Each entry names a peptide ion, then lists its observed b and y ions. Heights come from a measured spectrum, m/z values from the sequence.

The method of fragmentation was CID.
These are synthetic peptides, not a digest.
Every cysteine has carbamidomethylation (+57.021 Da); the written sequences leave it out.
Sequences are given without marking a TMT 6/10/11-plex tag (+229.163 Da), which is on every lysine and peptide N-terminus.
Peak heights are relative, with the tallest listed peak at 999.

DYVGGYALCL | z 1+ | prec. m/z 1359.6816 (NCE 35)
508.260 : 180 "b2"
607.329 : 320 "b3"
664.350 : 190 "b4"
721.372 : 340 "b5"
884.435 : 839 "b6"
955.472 : 999 "b7"
1015.492 : 40 "y9"
1068.556 : 849 "b8"
1228.587 : 420 "b9"

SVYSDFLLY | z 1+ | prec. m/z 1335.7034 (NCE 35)
416.271 : 30 "b2"
579.334 : 70 "b3"
666.366 : 50 "b4"
781.393 : 609 "b5"
928.461 : 500 "b6"
1041.545 : 989 "b7"
1154.630 : 999 "b8"

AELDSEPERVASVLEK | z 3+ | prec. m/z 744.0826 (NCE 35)
301.207 : 30 "b1"
359.239 : 10 "y4++"
376.276 : 170 "y1"
402.755 : 30 "y5++"
430.250 : 80 "b2"
505.318 : 70 "y2"
543.334 : 60 "b3"
565.858 : 110 "y8++"
618.402 : 110 "y3"
628.820 : 60 "b9++"
630.380 : 20 "y9++"
658.361 : 569 "b4"
678.906 : 679 "y10++"
713.872 : 90 "b11++"
717.471 : 100 "y4"
757.388 : 30 "b12++"
786.943 : 999 "y12++"
804.503 : 70 "y5"
806.923 : 40 "b13++"
844.457 : 60 "y13++"
863.465 : 60 "b14++"
874.436 : 270 "b6"
875.540 : 200 "y6"
900.999 : 80 "y14++"
927.986 : 80 "b15++"
965.520 : 70 "y15++"
971.488 : 20 "b7"
974.608 : 70 "y7"
1100.531 : 40 "b8"
1130.709 : 10 "y8"

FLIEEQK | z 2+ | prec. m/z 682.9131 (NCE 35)
376.276 : 300 "y1"
377.239 : 709 "b1"
438.255 : 20 "y5++"
490.323 : 889 "b2"
494.797 : 10 "y6++"
504.334 : 559 "y2"
603.407 : 709 "b3"
633.377 : 999 "y3"
732.449 : 609 "b4"
762.419 : 899 "y4"
861.492 : 509 "b5"
875.504 : 799 "y5"
988.588 : 679 "y6"
989.551 : 490 "b6"

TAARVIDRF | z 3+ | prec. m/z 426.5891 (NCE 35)
315.200 : 240 "b4++"
322.187 : 240 "y2"
402.255 : 80 "b2"
403.238 : 40 "y6++"
437.214 : 80 "y3"
473.292 : 80 "b3"
478.790 : 999 "b7++"
550.298 : 120 "y4"
556.841 : 80 "b8++"
649.367 : 80 "y5"

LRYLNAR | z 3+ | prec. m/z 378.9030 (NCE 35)
175.119 : 283 "y1"
237.145 : 19 "y4++"
246.156 : 151 "y2"
250.181 : 641 "b2++"
318.677 : 38 "y5++"
331.713 : 132 "b3++"
343.254 : 358 "b1"
360.199 : 999 "y3"
388.255 : 113 "b4++"
396.727 : 189 "y6++"
445.276 : 547 "b5++"
473.283 : 415 "y4"
480.795 : 848 "b6++"
636.346 : 245 "y5"
662.419 : 38 "b3"
775.503 : 38 "b4"
889.546 : 19 "b5"

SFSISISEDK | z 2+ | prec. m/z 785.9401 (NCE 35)
317.202 : 130 "b1"
376.276 : 969 "y1"
464.271 : 140 "b2"
491.303 : 240 "y2"
551.303 : 470 "b3"
620.345 : 120 "y3"
664.387 : 440 "b4"
707.377 : 769 "y4"
751.419 : 440 "b5"
820.461 : 250 "y5"
864.503 : 210 "b6"
907.493 : 819 "y6"
951.535 : 160 "b7"
1020.577 : 190 "y7"
1080.578 : 170 "b8"
1107.609 : 300 "y8"
1195.604 : 999 "b9"
1254.678 : 180 "y9"

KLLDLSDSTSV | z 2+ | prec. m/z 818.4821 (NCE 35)
393.198 : 10 "y4"
521.357 : 80 "b5++"
564.873 : 60 "b6++"
587.428 : 60 "b1"
622.387 : 999 "b7++"
665.903 : 250 "b8++"
700.512 : 60 "b2"
708.341 : 140 "y7"
716.427 : 180 "b9++"
759.943 : 170 "b10++"
928.623 : 150 "b4"
1041.707 : 50 "b5"
1128.739 : 30 "b6"
1243.766 : 40 "b7"
1330.798 : 20 "b8"

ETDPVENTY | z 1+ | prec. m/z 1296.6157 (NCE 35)
460.260 : 40 "b2"
575.287 : 999 "b3"
672.340 : 30 "b4"
722.336 : 80 "y6"
771.409 : 170 "b5"
900.451 : 320 "b6"
1014.494 : 260 "b7"
1115.542 : 240 "b8"

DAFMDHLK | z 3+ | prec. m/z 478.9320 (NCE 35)
313.713 : 340 "y3++"
345.197 : 70 "b1"
371.226 : 60 "y4++"
376.276 : 999 "y1"
416.234 : 40 "b2"
436.747 : 30 "y5++"
489.360 : 769 "y2"
530.260 : 250 "b7++"
545.799 : 90 "y7++"
563.303 : 170 "b3"
626.419 : 70 "y3"
694.343 : 150 "b4"
741.446 : 30 "y4"
809.370 : 689 "b5"
946.429 : 30 "b6"

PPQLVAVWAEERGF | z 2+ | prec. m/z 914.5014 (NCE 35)
327.223 : 30 "b1"
379.209 : 200 "y3"
424.276 : 10 "b2"
508.251 : 539 "y4"
532.762 : 10 "y9++"
552.334 : 290 "b3"
582.296 : 140 "y10++"
637.294 : 310 "y5"
638.838 : 100 "y11++"
665.418 : 549 "b4"
702.867 : 50 "y12++"
708.331 : 200 "y6"
751.394 : 40 "y13++"
764.487 : 669 "b5"
803.451 : 999 "b12++"
831.962 : 739 "b13++"
835.524 : 929 "b6"
894.410 : 420 "y7"
934.592 : 939 "b7"
993.479 : 230 "y8"
1064.516 : 649 "y9"
1120.672 : 350 "b8"
1163.584 : 460 "y10"
1191.709 : 300 "b9"
1276.668 : 230 "y11"
1320.751 : 599 "b10"
1404.727 : 50 "y12"
1449.794 : 200 "b11"
1501.780 : 799 "y13"

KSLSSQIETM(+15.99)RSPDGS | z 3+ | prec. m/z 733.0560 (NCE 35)
437.792 : 91 "b4++"
545.337 : 454 "b6++"
601.879 : 363 "b7++"
666.400 : 545 "b8++"
674.460 : 91 "b2"
705.812 : 999 "y13++"
716.924 : 182 "b9++"
866.367 : 91 "y8"
995.410 : 91 "y9"

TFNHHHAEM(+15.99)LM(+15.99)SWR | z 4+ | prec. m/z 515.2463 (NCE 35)
175.119 : 13 "y1"
298.136 : 27 "y4++"
354.679 : 67 "y5++"
358.853 : 27 "b7+++"
361.198 : 53 "y2"
365.198 : 40 "b4++"
401.867 : 186 "b8+++"
428.196 : 40 "y6++"
433.727 : 40 "b5++"
443.866 : 13 "y10+++"
448.230 : 386 "y3"
450.879 : 999 "b9+++"
488.573 : 133 "b10+++"
489.552 : 200 "y11+++"
492.717 : 27 "y7++"
502.257 : 133 "b6++"
528.236 : 13 "y8++"
537.775 : 333 "b7++"
566.596 : 13 "b12+++"
592.329 : 53 "b3"
595.266 : 280 "y4"
596.766 : 120 "y9++"
602.296 : 173 "b8++"
665.295 : 67 "y10++"
675.814 : 453 "b9++"
708.350 : 107 "y5"
729.388 : 27 "b4"
732.356 : 186 "b10++"
733.824 : 53 "y11++"
790.846 : 13 "y12++"
805.874 : 13 "b11++"
855.385 : 27 "y6"
866.447 : 13 "b5"

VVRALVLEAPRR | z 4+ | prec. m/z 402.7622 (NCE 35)
175.119 : 60 "y1"
247.817 : 30 "y6+++"
250.159 : 849 "y4++"
292.708 : 60 "b3++"
314.680 : 20 "y5++"
318.535 : 40 "y8+++"
328.226 : 10 "b4++"
329.239 : 20 "b1"
331.220 : 20 "y2"
371.222 : 90 "y6++"
384.768 : 90 "b5++"
394.247 : 60 "y10+++"
420.756 : 100 "y7++"
427.270 : 10 "y11+++"
428.307 : 60 "b2"
434.303 : 100 "b6++"
477.298 : 110 "y8++"
478.643 : 150 "b11+++"
490.845 : 170 "b7++"
499.310 : 20 "y4"
512.817 : 90 "y9++"
555.366 : 999 "b8++"
590.884 : 20 "b9++"
639.411 : 20 "b10++"
640.401 : 10 "y11++"